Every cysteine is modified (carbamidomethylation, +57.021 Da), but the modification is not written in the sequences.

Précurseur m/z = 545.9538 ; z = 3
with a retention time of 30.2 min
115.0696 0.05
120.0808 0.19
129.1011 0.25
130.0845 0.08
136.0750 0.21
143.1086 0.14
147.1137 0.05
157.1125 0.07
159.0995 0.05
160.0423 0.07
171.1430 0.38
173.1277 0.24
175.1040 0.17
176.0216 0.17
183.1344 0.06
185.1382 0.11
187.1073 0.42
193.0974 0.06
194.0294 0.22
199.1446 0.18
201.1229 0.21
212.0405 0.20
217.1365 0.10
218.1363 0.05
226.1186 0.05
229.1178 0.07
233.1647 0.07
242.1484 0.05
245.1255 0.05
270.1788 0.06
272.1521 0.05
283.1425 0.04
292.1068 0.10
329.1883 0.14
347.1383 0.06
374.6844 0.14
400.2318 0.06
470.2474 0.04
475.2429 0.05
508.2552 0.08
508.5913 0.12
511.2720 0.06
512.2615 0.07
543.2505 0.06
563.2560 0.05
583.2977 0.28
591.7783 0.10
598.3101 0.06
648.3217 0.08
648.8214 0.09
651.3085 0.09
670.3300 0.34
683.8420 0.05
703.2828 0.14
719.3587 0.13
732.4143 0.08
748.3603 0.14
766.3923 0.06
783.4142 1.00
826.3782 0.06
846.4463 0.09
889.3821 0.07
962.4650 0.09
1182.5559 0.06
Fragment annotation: 329.19 = y3 +PGR, 400.23 = y4 +A, 732.41 = y7 +GKF, 962.47 = y9 +DD, 1182.56 = y11 +GY, 591.78 = y11(2+), 648.32 = y12(2+) +L, 683.84 = y13(2+) +A, 719.36 = y14(2+) +A, 199.14 = b2 +VV, 270.18 = b3 +A, 120.08 = imm F, 136.08 = imm Y, 648.82 = y12(2+) 13C
Plausible peptides:
* VVAALGYDDGKFAPGR (0.99)
Monoisotopic mass: 1634.8417 Da; Precursor error: -1.3 ppm; Share of listed intensity explained: 18%; Backbone bonds with an ion: 8 of 15; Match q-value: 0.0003; Order not shown by the fragments: G6-Y7, G10-F12, P14-R16

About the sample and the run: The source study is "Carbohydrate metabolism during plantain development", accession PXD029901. Sample species: Musa AAB Group. Sample details: material: fruit pulp; extract: phenol extraction, ammonium acetate precipitation, tryptic digest. Enzyme used for proteolysis: trypsin. Source instrument: Q Exactive.